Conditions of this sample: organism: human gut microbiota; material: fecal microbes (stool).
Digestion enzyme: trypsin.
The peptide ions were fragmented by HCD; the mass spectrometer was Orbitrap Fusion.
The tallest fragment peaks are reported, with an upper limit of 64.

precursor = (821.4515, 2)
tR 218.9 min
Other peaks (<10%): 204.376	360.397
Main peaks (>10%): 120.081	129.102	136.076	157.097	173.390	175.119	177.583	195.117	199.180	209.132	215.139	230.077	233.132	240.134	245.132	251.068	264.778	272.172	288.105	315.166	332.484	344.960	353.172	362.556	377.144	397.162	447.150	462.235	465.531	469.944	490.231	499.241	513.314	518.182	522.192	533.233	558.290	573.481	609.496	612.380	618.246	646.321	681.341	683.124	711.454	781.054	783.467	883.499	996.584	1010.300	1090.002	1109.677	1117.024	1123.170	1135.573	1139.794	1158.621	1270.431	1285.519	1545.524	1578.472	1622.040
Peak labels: 175.119 = y1 +R; 272.172 = y2 +P; 513.314 = y4 +QI; 612.380 = y5 +V; 711.454 = y6 +V; 883.499 = y8 +GD; 996.584 = y9 +L; 1109.677 = y10 +I; 157.097 = b1 +(carb)-L; 533.233 = b4 +FDN; 646.321 = b5 +I; 129.102 = a1; 377.144 = FDN internal; 490.231 = FDNI internal; 120.081 = imm(F)
Rank 1: (carb)-LFDNILGDVVQIPR - very likely
Chemical formula: C74H120N20O22
Mass error: -0.1 ppm
Share of listed intensity explained: 40%
Backbone bonds with an ion: 9 of 13
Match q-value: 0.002